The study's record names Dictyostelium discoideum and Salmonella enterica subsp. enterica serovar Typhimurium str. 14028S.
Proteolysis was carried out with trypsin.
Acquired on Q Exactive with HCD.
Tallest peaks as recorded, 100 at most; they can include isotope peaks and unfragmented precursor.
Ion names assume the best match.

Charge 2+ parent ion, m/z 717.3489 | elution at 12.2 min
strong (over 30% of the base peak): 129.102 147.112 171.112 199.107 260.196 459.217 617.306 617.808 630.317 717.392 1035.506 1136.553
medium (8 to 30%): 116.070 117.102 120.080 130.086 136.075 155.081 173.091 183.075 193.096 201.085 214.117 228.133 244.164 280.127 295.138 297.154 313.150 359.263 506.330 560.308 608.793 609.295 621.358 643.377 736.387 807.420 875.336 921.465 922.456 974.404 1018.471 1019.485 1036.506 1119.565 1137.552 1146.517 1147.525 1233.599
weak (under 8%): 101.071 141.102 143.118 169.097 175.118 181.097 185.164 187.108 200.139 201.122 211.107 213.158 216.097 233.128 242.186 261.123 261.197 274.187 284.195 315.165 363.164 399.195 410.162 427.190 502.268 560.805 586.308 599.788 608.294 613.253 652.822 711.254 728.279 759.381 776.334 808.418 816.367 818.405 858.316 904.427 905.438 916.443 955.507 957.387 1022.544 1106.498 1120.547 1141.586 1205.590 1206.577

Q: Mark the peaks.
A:
mz,ion
617.31,y11^2
617.81,y11^2 iso1
1035.51,y9
147.11,y1
260.20,y2
171.11,internal PT-CO
199.11,internal PT
129.10,y1-H2O
1136.55,y10
807.42,y7
608.79,y11-NH3^2
921.47,y8
173.09,a2
736.39,y6
130.09,y1-NH3
506.33,y4
621.36,y5
1036.51,y9 iso1
120.08,Imm-F
295.14,internal PTN-H2O
1233.60,y11
1137.55,y10 iso1
313.15,internal PTN
359.26,y3
201.09,b2
609.30,y11-NH3^2 iso1
183.08,b2-H2O
1018.47,y9-NH3
280.13,b3-H2O
808.42,y7 iso1
242.19,y2-H2O
427.19,internal PTNN
608.29,y11-H2O^2
181.10,internal PT-H2O
185.16,internal VL-CO
216.10,internal TN
213.16,internal VL
652.82,y12^2
261.20,y2 iso1
613.25,internal PTNNAD
169.10,internal AP
141.10,internal AP-CO

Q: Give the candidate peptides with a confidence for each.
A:
1) EAPTNNADDFVLK: 0.99

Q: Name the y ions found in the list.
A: y1, y2, y3, y4, y5, y6, y7, y8, y9, y10, y11 and y12.

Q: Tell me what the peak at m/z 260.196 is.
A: m/z 260.196: y2, the last 2 residues (LK), charge 1+.

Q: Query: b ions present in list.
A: b2.

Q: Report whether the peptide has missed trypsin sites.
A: There are none.